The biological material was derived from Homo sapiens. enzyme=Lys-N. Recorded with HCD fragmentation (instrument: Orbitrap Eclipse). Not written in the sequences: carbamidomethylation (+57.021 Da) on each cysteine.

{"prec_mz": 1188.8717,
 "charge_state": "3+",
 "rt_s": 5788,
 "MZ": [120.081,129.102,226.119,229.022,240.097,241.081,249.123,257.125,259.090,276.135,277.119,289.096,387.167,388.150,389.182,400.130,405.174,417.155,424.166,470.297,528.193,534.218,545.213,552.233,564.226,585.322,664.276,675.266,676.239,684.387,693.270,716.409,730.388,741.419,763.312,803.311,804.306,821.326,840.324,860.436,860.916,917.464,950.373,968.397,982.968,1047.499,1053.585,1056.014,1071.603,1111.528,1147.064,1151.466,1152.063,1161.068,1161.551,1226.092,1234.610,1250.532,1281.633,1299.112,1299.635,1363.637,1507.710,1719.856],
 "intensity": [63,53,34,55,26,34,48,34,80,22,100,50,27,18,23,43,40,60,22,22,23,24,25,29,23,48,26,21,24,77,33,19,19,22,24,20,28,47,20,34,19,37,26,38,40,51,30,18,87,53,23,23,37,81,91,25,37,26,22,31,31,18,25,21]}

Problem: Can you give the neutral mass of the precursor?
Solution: 3563.593 Da = 3 × (m/z − 1.00728).

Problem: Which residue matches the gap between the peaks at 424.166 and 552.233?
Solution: The gap equals 128.067 and corresponds to glutamine (Q), which has a residue mass of 128.059.

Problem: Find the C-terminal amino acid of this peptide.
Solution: E, that is, glutamate.

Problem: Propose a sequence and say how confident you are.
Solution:
1) KVLEDVGKTTPQYMENMEQVFEQCQQFEE, 0.99

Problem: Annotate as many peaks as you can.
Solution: y3 +FEE (424.17), y4 +Q (552.23), y6 +CQ (840.32), y7 +Q (968.40), b4 (470.30), b5 +D (585.32), b6 +V (684.39), b7 +G (741.42), b10 +KTT (1071.60), b13^2+ +PQY (730.39), b15 +ME (1719.86), b15^2+ (860.44), b16^2+ +N (917.46), b17^2+ +M (982.97), b18^2+ +E (1047.50), b19^2+ +Q (1111.53), b20^2+ +V (1161.07), b21^2+ +F (1234.61), b22^2+ +E (1299.11), y2-H2O (259.09), y4-H2O (534.22), y7-H2O (950.37), b10-H2O (1053.59), b20-H2O^2+ (1152.06), b21-NH3^2+ (1226.09), int(PQ) (226.12), int(FE-CO) (249.12), int(QQ) (257.13), int(QF) (276.14), int(FE) (277.12), int(QC) (289.10), int(FEQ-H2O) (387.17), int(PQY) (389.18), int(FEQ) (405.17), int(QCQ) (417.16), int(QCQQ) (545.21), int(CQQF) (564.23), int(PQYMEN) (763.31), imm. F (120.08)